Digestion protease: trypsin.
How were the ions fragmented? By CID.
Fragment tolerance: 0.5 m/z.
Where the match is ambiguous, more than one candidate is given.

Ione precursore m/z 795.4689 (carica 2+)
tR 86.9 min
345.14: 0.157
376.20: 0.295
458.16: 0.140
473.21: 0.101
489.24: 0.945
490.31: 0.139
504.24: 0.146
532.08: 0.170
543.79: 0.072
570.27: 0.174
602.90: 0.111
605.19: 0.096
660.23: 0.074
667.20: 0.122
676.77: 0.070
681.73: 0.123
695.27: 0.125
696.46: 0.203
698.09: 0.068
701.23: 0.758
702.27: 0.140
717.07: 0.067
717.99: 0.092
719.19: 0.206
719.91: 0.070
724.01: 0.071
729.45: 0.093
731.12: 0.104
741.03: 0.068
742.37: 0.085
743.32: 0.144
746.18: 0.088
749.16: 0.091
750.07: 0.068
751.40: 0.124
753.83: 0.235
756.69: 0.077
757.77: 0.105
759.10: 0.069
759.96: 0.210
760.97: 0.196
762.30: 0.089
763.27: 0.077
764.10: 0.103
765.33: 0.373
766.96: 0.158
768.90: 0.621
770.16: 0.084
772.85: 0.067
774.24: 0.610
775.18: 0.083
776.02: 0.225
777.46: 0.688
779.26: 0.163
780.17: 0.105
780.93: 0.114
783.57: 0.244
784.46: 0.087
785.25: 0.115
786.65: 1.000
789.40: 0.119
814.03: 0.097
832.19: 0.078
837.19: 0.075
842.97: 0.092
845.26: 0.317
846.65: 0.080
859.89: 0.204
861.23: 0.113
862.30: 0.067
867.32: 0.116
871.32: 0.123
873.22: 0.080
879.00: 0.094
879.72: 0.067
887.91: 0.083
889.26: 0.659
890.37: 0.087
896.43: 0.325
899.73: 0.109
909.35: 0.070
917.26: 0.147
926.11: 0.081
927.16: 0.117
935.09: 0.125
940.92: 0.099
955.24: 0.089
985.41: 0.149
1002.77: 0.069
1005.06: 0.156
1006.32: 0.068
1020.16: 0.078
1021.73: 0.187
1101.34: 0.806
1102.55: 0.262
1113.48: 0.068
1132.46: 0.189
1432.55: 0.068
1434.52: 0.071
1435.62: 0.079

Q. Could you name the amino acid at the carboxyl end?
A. K, lysine.

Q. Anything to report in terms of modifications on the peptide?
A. Yes. Modification entry: a TMT 6/10/11-plex tag on the N-terminus and a TMT 6/10/11-plex tag on K10.

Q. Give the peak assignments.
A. {"y_1+ +K[+229.1629]": 376.20, "y_2+ +L": 489.24, "y_4+ +PD": 701.23, "y_7+ +NGL": 985.41, "y_8+ +F": 1132.46, "b_1+ +[+229.1629]-D": 345.14, "b_2+ +I": 458.16, "b_3+ +F": 605.19, "b_4+ +N": 719.19, "b_6+ +GL": 889.26, "b_8+ +PD": 1101.34, "b_5-NH3+": 759.10, "y_6+ or b_6-H2O+": 871.32, "p-H2O++": 786.65, "y_2+ 13C": 490.31, "b_6+ 13C": 890.37}

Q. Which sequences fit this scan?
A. [+229.1629]-DIFNGLPDLK[+229.1629]
Confidence: very strong